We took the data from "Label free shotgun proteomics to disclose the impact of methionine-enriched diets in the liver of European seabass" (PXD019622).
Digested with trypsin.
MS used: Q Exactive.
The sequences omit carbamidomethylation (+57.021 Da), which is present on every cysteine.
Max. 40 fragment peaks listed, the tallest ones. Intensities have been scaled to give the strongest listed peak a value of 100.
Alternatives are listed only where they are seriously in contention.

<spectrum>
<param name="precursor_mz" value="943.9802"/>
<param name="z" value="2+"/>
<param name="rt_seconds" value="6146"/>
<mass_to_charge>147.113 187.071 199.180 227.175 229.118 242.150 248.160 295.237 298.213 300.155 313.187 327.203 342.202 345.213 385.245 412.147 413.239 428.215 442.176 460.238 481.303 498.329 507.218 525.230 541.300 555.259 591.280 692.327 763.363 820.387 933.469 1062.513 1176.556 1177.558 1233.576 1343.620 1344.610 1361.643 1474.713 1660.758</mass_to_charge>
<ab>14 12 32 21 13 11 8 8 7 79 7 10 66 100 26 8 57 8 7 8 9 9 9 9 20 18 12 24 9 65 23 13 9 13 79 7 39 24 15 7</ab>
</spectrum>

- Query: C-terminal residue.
  Lysine, i.e. K.

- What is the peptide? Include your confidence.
  1. ILDALQGNEIGATMDPTK [confident]

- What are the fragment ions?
  345.213,y3
1233.576,y12
300.155,internal-LDA
342.202,b3
820.387,y8
413.239,b4
1344.610,y13-NH3
199.180,a2
385.245,a4
692.327,y6
1361.643,y13
933.469,y9
227.175,b2
1474.713,y14
147.113,y1
229.118,internal-LD
1062.513,y10
187.071,internal-DA
591.280,y5
242.150,internal-LQ
327.203,y3-H2O
763.363,y7
1176.556,y11
428.215,internal-DALQ
248.160,y2
460.238,y4
313.187,internal-ALQ
1343.620,y13-H2O

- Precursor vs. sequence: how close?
  m/z calculated: 943.9800. Resulting error: +0.2 ppm.

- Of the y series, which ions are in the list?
  y1, y2, y3, y4, y5, y6, y7, y8, y9, y10, y11, y12, y13 and y14.